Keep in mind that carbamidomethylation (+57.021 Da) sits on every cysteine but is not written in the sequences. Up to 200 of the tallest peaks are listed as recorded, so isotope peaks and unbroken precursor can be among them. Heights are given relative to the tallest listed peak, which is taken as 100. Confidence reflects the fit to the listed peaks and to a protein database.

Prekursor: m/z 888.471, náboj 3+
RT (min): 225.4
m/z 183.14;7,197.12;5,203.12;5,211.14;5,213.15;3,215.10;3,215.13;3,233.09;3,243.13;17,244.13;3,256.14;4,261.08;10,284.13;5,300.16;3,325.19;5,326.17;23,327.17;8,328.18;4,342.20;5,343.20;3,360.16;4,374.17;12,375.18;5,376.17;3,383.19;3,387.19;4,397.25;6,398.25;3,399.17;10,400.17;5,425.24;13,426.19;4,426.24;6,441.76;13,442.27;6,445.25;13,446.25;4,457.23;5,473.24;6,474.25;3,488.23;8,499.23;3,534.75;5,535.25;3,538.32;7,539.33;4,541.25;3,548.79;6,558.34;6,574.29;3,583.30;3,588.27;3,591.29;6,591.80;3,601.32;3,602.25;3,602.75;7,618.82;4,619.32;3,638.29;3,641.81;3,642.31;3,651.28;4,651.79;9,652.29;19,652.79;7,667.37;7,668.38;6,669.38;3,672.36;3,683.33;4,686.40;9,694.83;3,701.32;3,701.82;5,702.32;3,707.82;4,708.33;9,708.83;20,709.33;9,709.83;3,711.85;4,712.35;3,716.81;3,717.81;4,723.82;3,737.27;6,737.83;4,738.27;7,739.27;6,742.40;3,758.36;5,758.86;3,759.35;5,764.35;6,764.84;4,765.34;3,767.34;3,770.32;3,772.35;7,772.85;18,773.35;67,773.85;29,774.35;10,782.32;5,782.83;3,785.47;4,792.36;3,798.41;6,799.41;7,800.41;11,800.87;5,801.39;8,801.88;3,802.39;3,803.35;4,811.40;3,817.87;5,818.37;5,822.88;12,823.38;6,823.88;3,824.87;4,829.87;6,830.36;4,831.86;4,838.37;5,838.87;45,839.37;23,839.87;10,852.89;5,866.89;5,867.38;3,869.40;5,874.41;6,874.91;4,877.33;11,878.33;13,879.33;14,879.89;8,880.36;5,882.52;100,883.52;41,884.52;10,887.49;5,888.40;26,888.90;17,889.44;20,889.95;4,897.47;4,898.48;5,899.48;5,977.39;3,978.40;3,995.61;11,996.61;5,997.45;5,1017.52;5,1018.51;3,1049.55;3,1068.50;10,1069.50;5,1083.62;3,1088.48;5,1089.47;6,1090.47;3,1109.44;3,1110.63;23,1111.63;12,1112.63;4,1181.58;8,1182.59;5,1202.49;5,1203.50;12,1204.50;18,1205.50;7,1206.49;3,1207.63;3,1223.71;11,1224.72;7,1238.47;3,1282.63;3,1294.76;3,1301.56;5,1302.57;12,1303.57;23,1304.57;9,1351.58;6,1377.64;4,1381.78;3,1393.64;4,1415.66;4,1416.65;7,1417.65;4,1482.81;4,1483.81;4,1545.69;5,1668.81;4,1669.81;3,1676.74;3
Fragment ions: 300.16 -> internal-ALD; 325.19 -> internal-PVQ; 326.17 -> internal-EPV; 327.17 -> internal-EPV 13C; 328.18 -> internal-EPV 13C2; 342.20 -> internal-LDI; 383.19 -> b(4); 387.19 -> internal-SALD; 425.24 -> internal-DIPV; 441.76 -> y(9) 2+; 442.27 -> y(9) 2+ 13C; 445.25 -> y(5); 446.25 -> y(5) 13C; 558.34 -> y(6); 686.40 -> y(7); 770.32 -> b(8); 785.47 -> y(8); 869.40 -> b(9); 882.52 -> y(9); 883.52 -> y(9) 13C; 884.52 -> y(9) 13C2; 995.61 -> y(10); 996.61 -> y(10) 13C; 997.45 -> b(10); 1068.50 -> b(11); 1069.50 -> b(11) 13C; 1110.63 -> y(11); 1111.63 -> y(11) 13C; 1112.63 -> y(11) 13C2; 1181.58 -> b(12); 1182.59 -> b(12) 13C; 1223.71 -> y(12); 1224.72 -> y(12) 13C; 1282.63 -> b(13); 1294.76 -> y(13); 1381.78 -> y(14); 1482.81 -> y(15); 1483.81 -> y(15) 13C; 1668.81 -> b(17); 1669.81 -> b(17) 13C
Top candidate: GEPVNDSAVQAITSALDIPVQLGGGVR
P(correct): 0.90
Modified residues: none
Elemental formula: C114H191N33O40
Theoretical neutral mass: 2662.3926 Da
Share of listed intensity explained: 28%
Bond coverage: 16 of 26
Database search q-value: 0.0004

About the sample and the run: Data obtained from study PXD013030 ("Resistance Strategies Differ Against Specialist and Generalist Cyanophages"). Sample details: organism: Synechococcus; treatment: cyanophage infection. Digestion: trypsin. Note that the data were acquired on Q Exactive with HCD fragmentation.